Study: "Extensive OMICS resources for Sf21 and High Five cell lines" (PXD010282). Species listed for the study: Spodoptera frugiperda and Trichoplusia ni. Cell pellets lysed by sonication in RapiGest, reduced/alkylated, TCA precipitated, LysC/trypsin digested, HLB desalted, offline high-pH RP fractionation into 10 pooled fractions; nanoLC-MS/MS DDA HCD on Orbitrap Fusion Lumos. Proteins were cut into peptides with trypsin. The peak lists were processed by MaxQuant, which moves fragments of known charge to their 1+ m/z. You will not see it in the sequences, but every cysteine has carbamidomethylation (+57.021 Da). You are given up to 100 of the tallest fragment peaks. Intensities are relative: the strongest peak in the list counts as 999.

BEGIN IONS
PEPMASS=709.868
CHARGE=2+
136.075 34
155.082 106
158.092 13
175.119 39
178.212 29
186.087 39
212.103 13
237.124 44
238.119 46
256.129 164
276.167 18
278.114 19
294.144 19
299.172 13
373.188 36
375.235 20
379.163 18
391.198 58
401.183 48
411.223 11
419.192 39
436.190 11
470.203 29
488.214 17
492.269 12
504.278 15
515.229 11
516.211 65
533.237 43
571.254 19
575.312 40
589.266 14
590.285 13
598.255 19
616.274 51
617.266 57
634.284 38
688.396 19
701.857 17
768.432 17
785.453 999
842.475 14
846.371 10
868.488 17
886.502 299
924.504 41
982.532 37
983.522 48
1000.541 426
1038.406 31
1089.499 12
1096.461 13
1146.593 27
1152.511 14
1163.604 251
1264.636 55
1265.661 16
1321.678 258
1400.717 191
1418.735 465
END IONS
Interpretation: PGTYNTPLAEVTR - secure, 99%
Modifications: none
Elemental formula: C62H99N17O21
Matched intensity: 82%
Backbone bonds with an ion: 12 of 12
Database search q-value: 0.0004
Peak identities:
136.08: immonium Y
155.08: b2
158.09: y1-NH3
175.12: y1
238.12: b3-H2O
256.13: b3
276.17: y2
278.11: internal YN
375.24: y3
379.16: internal TYN
391.20: a4
401.18: b4-H2O
411.22: internal PLAE
419.19: b4
504.28: y4
515.23: b5-H2O
516.21: b5-NH3
533.24: b5
575.31: y5
616.27: b6-H2O
634.28: b6
688.40: y6
768.43: y7-NH3
785.45: y7
868.49: y8-H2O
886.50: y8
982.53: y9-H2O
983.52: y9-NH3
1000.54: y9
1163.60: y10
1321.68: y12
1418.74: precursor